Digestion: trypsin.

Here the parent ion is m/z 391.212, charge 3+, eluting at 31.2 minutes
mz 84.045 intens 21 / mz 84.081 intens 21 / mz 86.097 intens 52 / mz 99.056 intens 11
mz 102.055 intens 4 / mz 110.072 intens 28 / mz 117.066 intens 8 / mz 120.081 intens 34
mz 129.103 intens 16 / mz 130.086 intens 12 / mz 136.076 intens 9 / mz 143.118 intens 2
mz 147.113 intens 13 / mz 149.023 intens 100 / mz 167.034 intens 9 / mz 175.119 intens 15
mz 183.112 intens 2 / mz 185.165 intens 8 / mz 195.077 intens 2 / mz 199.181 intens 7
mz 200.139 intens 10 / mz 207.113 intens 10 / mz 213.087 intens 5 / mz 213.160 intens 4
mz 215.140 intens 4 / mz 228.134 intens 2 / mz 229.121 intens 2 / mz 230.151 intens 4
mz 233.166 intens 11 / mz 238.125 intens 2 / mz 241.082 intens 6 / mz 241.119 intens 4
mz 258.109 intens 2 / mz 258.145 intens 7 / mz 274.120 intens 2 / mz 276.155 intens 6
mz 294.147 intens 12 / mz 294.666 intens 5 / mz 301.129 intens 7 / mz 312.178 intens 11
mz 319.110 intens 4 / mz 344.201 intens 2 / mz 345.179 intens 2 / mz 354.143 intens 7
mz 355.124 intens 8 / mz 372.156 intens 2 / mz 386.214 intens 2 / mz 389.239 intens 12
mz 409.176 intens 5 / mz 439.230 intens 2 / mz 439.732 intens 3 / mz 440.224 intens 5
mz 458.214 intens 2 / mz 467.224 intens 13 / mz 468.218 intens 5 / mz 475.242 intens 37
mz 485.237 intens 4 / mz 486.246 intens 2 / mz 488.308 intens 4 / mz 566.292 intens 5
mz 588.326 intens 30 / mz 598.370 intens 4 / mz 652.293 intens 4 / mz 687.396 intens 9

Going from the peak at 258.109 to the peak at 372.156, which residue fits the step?
It works out to 114.047, which fits asparagine (N) (residue mass 114.043).

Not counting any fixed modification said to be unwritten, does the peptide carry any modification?
Modifications to report: none.

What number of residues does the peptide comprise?
9 residues.

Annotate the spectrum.
175.119 y1, 312.178 y2, 475.242 y3, 238.125 y3(2+), 588.326 y4, 294.666 y4(2+), 687.396 y5, 344.201 y5(2+), 258.109 b2, 372.156 b3, 485.237 b4, 458.214 y3-NH3, 241.082 b2-NH3, 354.143 b3-H2O, 355.124 b3-NH3, 467.224 b4-H2O, 566.292 b5-H2O, 84.045 immonium E-H2O, 86.097 immonium L/I, 102.055 immonium E, 110.072 immonium H, 136.076 immonium Y

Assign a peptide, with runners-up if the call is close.
QENIVIYHR (0.99)